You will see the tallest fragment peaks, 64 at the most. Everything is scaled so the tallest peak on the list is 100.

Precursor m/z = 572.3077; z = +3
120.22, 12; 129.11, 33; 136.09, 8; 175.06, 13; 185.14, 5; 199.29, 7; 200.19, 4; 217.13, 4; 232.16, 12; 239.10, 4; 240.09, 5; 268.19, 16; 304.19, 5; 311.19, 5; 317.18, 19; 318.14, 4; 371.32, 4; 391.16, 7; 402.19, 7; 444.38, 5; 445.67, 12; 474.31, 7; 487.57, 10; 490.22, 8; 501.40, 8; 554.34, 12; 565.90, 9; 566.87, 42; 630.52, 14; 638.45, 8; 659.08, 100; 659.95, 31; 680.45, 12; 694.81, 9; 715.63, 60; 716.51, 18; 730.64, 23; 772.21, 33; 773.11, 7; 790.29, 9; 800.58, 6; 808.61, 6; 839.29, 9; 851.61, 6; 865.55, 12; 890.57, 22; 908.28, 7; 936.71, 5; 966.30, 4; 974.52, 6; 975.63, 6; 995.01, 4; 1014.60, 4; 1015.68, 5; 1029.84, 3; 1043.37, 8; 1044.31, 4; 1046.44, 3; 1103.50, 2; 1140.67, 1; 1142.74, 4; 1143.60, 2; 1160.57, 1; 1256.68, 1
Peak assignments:
| m/z | ion |
|---|---|
| 175.06 | y1 +R |
| 730.64 | y7 |
| 501.40 | y10 2+ +LAS |
| 565.90 | y11 2+ +E |
| 630.52 | y12 2+ +E |
| 715.63 | y14 2+ +LG |
| 772.21 | y15 2+ +L |
| 268.19 | b3-H2O |
| 659.08 | y13 2+ or y6 |
Top candidate: ATLLGEELASAAAARDR
Estimated confidence: very high
Elemental formula: C71H123N23O26 | Share of listed intensity explained: 37% | Backbone bonds with an ion: 7 of 16 | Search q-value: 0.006 | Source protein: Calcium-binding and coiled-coil domain-containing protein 1 (CALCOCO1, Q9P1Z2) | Residues the ladder does not order: A1-T2, L4-G5, L8-S10, A11-D16

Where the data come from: Species sampled: Homo sapiens. Recorded for this sample: strain: HEK293T; material: cells; extract: GFP-Trap immunoprecipitate, on-bead tryptic digest. Proteolysis was carried out with trypsin. The mass spectrometer used was Orbitrap Fusion, with HCD as the fragmentation method. Fragment m/z values are accurate only to about 0.5.